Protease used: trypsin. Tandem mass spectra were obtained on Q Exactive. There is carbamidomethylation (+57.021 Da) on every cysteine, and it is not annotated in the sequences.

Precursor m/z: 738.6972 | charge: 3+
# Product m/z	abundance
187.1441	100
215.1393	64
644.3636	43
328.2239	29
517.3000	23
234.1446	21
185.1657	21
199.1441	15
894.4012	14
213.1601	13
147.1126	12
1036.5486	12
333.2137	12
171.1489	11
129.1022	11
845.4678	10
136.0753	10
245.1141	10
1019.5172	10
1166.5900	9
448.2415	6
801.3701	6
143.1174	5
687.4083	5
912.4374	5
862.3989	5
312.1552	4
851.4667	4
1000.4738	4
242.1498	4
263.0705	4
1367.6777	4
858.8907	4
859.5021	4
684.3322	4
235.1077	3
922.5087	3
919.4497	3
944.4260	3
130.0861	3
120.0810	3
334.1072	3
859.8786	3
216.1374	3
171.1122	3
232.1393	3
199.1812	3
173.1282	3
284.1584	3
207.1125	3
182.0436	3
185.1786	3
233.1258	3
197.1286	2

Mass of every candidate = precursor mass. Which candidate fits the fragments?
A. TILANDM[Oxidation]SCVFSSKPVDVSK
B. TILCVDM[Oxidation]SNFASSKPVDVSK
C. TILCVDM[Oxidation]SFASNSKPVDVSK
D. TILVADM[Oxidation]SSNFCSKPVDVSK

D, namely TILVADM[Oxidation]SSNFCSKPVDVSK. b and y ions matched to peaks: 10 for A, 9 for B, 9 for C and 16 for D.

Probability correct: 99%
Peaks accounted for: 147.1126 = y(1) | 234.1446 = y(2) | 333.2137 = y(3) | 448.2415 = y(4) | 644.3636 = y(6) | 859.5021 = y(8) | 1019.5172 = y(9) | 1166.5900 = y(10) | 1367.6777 = y(12) | 684.3322 = y(12)²⁺ | 801.3701 = y(14)²⁺ | 858.8907 = y(15)²⁺ | 894.4012 = y(16)²⁺ | 1000.4738 = y(18)²⁺ | 215.1393 = b(2) | 328.2239 = b(3) | 129.1022 = y(1)-H2O | 130.0861 = y(1)-NH3 | 216.1374 = y(2)-H2O | 862.3989 = y(16)-CH4SO²⁺ | 197.1286 = b(2)-H2O | 187.1441 = a(2) | 143.1174 = internal VA-CO | 171.1122 = internal VA | 185.1657 = internal LV-CO | 213.1601 = internal LV | 263.0705 = internal DM[Oxidation] | 312.1552 = internal PVD | 334.1072 = internal ADM[Oxidation] | 120.0810 = imm F